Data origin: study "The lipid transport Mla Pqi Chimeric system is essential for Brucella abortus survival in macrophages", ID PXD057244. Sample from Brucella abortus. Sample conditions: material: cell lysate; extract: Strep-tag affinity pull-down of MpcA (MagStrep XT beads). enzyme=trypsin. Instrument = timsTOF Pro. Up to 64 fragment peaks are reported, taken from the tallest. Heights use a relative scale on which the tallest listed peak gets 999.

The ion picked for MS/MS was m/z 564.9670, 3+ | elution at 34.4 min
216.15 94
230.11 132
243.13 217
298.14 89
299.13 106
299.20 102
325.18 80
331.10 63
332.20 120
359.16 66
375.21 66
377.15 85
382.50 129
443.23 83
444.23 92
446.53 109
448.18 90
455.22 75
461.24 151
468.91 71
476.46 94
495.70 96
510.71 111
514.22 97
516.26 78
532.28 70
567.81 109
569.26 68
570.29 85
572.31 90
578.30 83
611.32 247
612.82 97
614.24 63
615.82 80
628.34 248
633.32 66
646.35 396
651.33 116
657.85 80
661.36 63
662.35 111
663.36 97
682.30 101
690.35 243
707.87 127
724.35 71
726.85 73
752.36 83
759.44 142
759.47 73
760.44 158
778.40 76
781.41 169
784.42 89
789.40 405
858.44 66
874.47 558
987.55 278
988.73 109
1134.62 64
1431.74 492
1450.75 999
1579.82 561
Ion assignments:
  243.13 b2
  332.20 y3
  461.24 y4
  567.81 y10 2+
  572.31 y5-NH3
  611.32 y11 2+
  628.34 y6-H2O
  646.35 y6
  690.35 y13 2+
  759.44 y7
  781.41 y15-H2O 2+
  874.47 y8
  987.55 y9
  1134.62 y10
  1450.75 y14
  1579.82 y15
Peptide call: IEAGTSFLDIGKEQGK
Conf.: confident
PTMs: none; Elemental formula: C74H121N19O26; Theoretical neutral mass: 1691.8730 Da; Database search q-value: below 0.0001; Protein match: Parvulin-like PPIase (BruAb1_1145, Q57D00); Position in protein: 290-305; Organism: Brucella abortus; Observed mass: 1691.879 Da; Residues whose order the peaks leave open: G4-T5, G11-K12, Q14-K16